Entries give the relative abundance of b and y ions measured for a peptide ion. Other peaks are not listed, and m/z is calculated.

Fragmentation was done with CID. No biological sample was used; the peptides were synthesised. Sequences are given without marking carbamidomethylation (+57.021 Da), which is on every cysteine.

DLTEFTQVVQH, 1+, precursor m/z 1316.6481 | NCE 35
- 383.20 4 <y3>
- 459.21 6 <b4>
- 482.27 9 <y4>
- 606.28 11 <b5>
- 610.33 5 <y5>
- 707.32 14 <b6>
- 711.38 15 <y6>
- 835.38 20 <b7>
- 858.45 20 <y7>
- 934.45 100 <b8>
- 987.49 12 <y8>
- 1033.52 60 <b9>
- 1088.54 13 <y9>
- 1161.58 18 <b10>
- 1201.62 40 <y10>

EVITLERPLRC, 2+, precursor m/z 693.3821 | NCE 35
- 229.12 7 <b2>
- 335.15 6 <y2>
- 342.20 10 <b3>
- 351.20 32 <y5^2>
- 443.25 4 <b4>
- 448.23 5 <y3>
- 472.26 3 <y7^2>
- 545.29 44 <y4>
- 556.33 1 <b5>
- 579.33 13 <y9^2>
- 604.36 100 <b10^2>
- 628.86 67 <y10^2>
- 701.39 3 <y5>
- 841.48 15 <b7>
- 943.51 2 <y7>
- 1044.56 6 <y8>
- 1051.61 6 <b9>
- 1157.65 1 <y9>
- 1207.72 1 <b10>

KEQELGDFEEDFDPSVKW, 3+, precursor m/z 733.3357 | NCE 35
- 205.10 1 <y1>
- 258.13 1 <b4^2>
- 258.14 1 <b2>
- 260.15 1 <y4^2>
- 308.68 3 <y5^2>
- 333.19 26 <y2>
- 343.18 1 <b6^2>
- 366.19 1 <y6^2>
- 386.20 1 <b3>
- 432.26 2 <y3>
- 439.72 1 <y7^2>
- 474.23 1 <b8^2>
- 497.24 2 <y8^2>
- 515.25 2 <b4>
- 519.29 2 <y4>
- 538.75 3 <b9^2>
- 561.76 2 <y9^2>
- 603.27 5 <b10^2>
- 616.35 32 <y5>
- 626.28 3 <y10^2>
- 628.33 6 <b5>
- 660.78 13 <b11^2>
- 685.35 2 <b6>
- 699.81 3 <y11^2>
- 734.32 1 <b12^2>
- 757.33 1 <y12^2>
- 785.84 2 <y13^2>
- 791.83 38 <b13^2>
- 800.38 4 <b7>
- 840.36 2 <b14^2>
- 842.38 2 <y14^2>
- 878.44 7 <y7>
- 883.87 5 <b15^2>
- 906.90 1 <y15^2>
- 933.41 100 <b16^2>
- 947.45 3 <b8>
- 970.93 1 <y16^2>
- 993.47 6 <y8>
- 997.45 75 <b17^2>
- 1035.45 1 <y17^2>
- 1076.49 4 <b9>
- 1122.51 3 <y9>
- 1205.53 2 <b10>
- 1251.55 1 <y10>
- 1320.56 1 <b11>
- 1467.63 1 <b12>
- 1582.65 2 <b13>
- 1679.71 1 <b14>
- 1683.75 1 <y14>
- 1766.74 1 <b15>
- 1865.81 1 <b16>

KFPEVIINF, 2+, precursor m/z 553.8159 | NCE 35
- 166.09 12 <y1>
- 276.17 10 <b2>
- 280.13 64 <y2>
- 301.17 1 <b5^2>
- 357.71 1 <b6^2>
- 373.22 2 <b3>
- 393.21 39 <y3>
- 414.25 10 <b7^2>
- 471.28 36 <b8^2>
- 502.27 7 <b4>
- 506.30 53 <y4>
- 601.33 56 <b5>
- 605.37 5 <y5>
- 714.42 58 <b6>
- 734.41 2 <y6>
- 827.50 100 <b7>
- 831.46 18 <y7>
- 941.55 41 <b8>
- 978.53 1 <y8>

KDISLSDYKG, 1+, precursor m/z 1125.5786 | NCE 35
- 357.21 3 <b3>
- 367.20 3 <y3>
- 444.25 3 <b4>
- 482.22 1 <y4>
- 557.33 9 <b5>
- 569.26 6 <y5>
- 644.36 8 <b6>
- 682.34 6 <y6>
- 759.39 67 <b7>
- 769.37 11 <y7>
- 882.46 54 <y8>
- 922.45 63 <b8>
- 997.48 18 <y9>
- 1050.55 100 <b9>

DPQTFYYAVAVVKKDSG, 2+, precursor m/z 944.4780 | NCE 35
- 278.10 1 <y3>
- 341.15 4 <b3>
- 402.23 1 <y8^2>
- 406.19 3 <y4>
- 442.19 1 <b4>
- 487.29 1 <y10^2>
- 534.29 4 <y5>
- 589.26 2 <b5>
- 633.36 5 <y6>
- 732.43 4 <y7>
- 752.33 6 <b6>
- 774.41 3 <y14^2>
- 803.46 7 <y8>
- 805.93 6 <b14^2>
- 838.44 6 <y15^2>
- 863.45 8 <b15^2>
- 886.96 100 <y16^2>
- 902.53 5 <y9>
- 906.96 6 <b16^2>
- 915.39 5 <b7>
- 973.57 6 <y10>
- 986.43 4 <b8>
- 1085.49 5 <b9>
- 1136.63 5 <y11>
- 1156.53 4 <b10>
- 1255.60 4 <b11>
- 1299.69 7 <y12>
- 1354.67 2 <b12>
- 1446.76 4 <y13>
- 1547.81 4 <y14>
- 1610.86 1 <b14>
- 1675.87 1 <y15>

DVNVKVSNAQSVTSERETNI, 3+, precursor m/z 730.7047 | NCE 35
- 215.10 1 <b2>
- 246.14 6 <y2>
- 328.19 1 <b6^2>
- 329.15 2 <b3>
- 347.19 4 <y3>
- 381.19 1 <y6^2>
- 424.71 1 <y7^2>
- 428.21 4 <b4>
- 464.25 1 <b9^2>
- 475.23 4 <y8^2>
- 476.24 3 <y4>
- 524.77 1 <y9^2>
- 556.31 2 <b5>
- 568.28 2 <y10^2>
- 571.79 5 <b11^2>
- 621.33 13 <b12^2>
- 632.31 10 <y11^2>
- 632.34 10 <y5>
- 655.38 3 <b6>
- 671.85 13 <b13^2>
- 715.37 5 <b14^2>
- 742.41 2 <b7>
- 761.38 9 <y6>
- 768.37 1 <y14^2>
- 779.89 6 <b15^2>
- 848.41 15 <y7>
- 856.45 3 <b8>
- 857.94 25 <b16^2>
- 881.95 3 <y16^2>
- 922.46 46 <b17^2>
- 927.49 3 <b9>
- 931.48 5 <y17^2>
- 949.46 29 <y8>
- 972.98 100 <b18^2>
- 988.51 6 <y18^2>
- 1048.53 3 <y9>
- 1055.55 3 <b10>
- 1135.56 4 <y10>
- 1142.58 2 <b11>
- 1241.65 2 <b12>
- 1263.62 1 <y11>
- 1334.65 1 <y12>
- 1342.70 1 <b13>
- 1558.77 1 <b15>

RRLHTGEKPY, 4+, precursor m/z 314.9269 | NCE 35
- 157.11 2 <b2^2>
- 182.08 8 <y1>
- 188.46 6 <b4^3>
- 222.14 8 <b5^3>
- 241.15 4 <b6^3>
- 268.64 9 <y4^2>
- 277.80 7 <y7^3>
- 279.13 13 <y2>
- 282.18 100 <b4^2>
- 297.15 25 <y5^2>
- 313.21 1 <b2>
- 315.50 1 <y8^3>
- 326.86 3 <b8^3>
- 332.70 8 <b5^2>
- 347.67 31 <y6^2>
- 359.21 77 <b9^3>
- 361.21 5 <b6^2>
- 407.23 6 <y3>
- 416.20 1 <y7^2>
- 425.74 13 <b7^2>
- 426.29 4 <b3>
- 489.78 21 <b8^2>
- 536.27 11 <y4>
- 538.31 1 <b9^2>
- 550.80 2 <y9^2>
- 563.35 1 <b4>
- 593.29 10 <y5>
- 694.34 1 <y6>
- 721.42 1 <b6>

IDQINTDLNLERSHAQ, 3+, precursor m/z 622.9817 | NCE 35
- 218.11 1 <y2>
- 229.12 7 <b2>
- 299.66 1 <y5^2>
- 355.17 1 <y3>
- 357.18 17 <b3>
- 364.18 1 <y6^2>
- 420.72 2 <y7^2>
- 442.20 5 <y4>
- 470.26 6 <b4>
- 477.74 4 <y8^2>
- 534.28 11 <y9^2>
- 584.30 2 <b5>
- 591.80 9 <y10^2>
- 598.31 1 <y5>
- 642.32 12 <y11^2>
- 685.35 1 <b6>
- 699.34 100 <y12^2>
- 713.37 1 <b12^2>
- 727.35 1 <y6>
- 755.88 65 <y13^2>
- 756.89 12 <b13^2>
- 800.38 1 <b7>
- 819.91 66 <y14^2>
- 825.42 3 <b14^2>
- 840.43 1 <y7>
- 860.93 5 <b15^2>
- 877.43 54 <y15^2>
- 913.46 1 <b8>
- 954.48 1 <y8>
- 1027.51 1 <b9>
- 1067.56 1 <y9>
- 1140.59 1 <b10>
- 1182.59 1 <y10>
- 1269.63 1 <b11>
- 1512.77 1 <b13>